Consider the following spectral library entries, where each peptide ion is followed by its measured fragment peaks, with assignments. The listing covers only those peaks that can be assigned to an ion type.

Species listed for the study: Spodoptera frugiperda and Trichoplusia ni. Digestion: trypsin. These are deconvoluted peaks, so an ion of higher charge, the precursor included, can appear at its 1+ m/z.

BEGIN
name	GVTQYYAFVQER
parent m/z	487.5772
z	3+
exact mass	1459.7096
120.081|64.84 = immonium F
129.103|54.30 = a2+
136.076|47.75 = immonium Y
157.098|9.36 = b2+
175.119|32.74 = y1+
230.114|37.08 = int(TQ)
432.220|100.00 = y3+
531.292|83.30 = y4+
678.362|62.40 = y5+
749.397|29.93 = y6+
912.455|37.70 = y7+
1075.516|36.96 = y8+
END
Assignment confidence: almost certain, 99%

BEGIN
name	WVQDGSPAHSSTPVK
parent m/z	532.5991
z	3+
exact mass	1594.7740
129.103|25.06 = y1-H2O+
130.086|11.36 = y1-NH3+
147.113|22.93 = y1+
159.092|43.14 = immonium W
246.181|11.07 = y2+
258.161|97.16 = a2+
286.156|28.97 = b2+
343.234|17.88 = y3+
618.346|25.00 = y6+
646.818|25.92 = y13-H2O++
655.822|20.61 = y13++
755.403|35.62 = y7+
923.497|100.00 = y9+
1047.469|22.72 = b10-H2O+
1067.547|44.02 = y11+
1182.580|51.05 = y12+
1409.704|25.17 = y14+
END
Assignment confidence: almost certain, 99%

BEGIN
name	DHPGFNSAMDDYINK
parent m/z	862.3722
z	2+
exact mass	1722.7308
129.102|12.47 = y1-H2O+
136.076|13.20 = immonium Y
147.113|7.15 = y1+
155.082|5.69 = int(PG)
225.099|21.03 = a2+
235.082|5.97 = b2-H2O+
244.129|9.47 = y2-NH3+
253.093|95.36 = b2+
261.156|35.42 = y2+
362.103|4.09 = int(MDD)
374.241|6.98 = y3+
416.194|10.26 = int(PGFN)
503.227|4.37 = int(PGFNS)
537.304|9.78 = y4+
652.330|7.68 = y5+
767.364|4.64 = y6+
808.338|5.03 = b8-H2O+
826.353|7.77 = b8+
898.395|9.52 = y7+
957.382|4.84 = b9+
969.435|8.06 = y8+
1056.466|10.03 = y9+
1072.418|9.99 = b10+
1187.439|31.18 = b11+
1322.503|4.04 = a12+
1350.508|25.54 = b12+
1374.604|14.03 = y12+
1453.642|8.52 = y13-H2O+
1463.584|12.08 = b13+
1471.651|100.00 = y13+
END
Assignment confidence: almost certain, 99%

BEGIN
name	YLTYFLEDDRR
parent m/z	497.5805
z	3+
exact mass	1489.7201
120.080|6.44 = immonium F
136.076|60.89 = immonium Y
223.627|6.74 = y3++
249.160|34.91 = a2+
331.223|10.38 = y2+
475.744|8.20 = y7++
557.271|5.70 = y8++
1214.582|100.00 = y9+
1327.672|34.81 = y10+
END
Assignment confidence: almost certain, 99%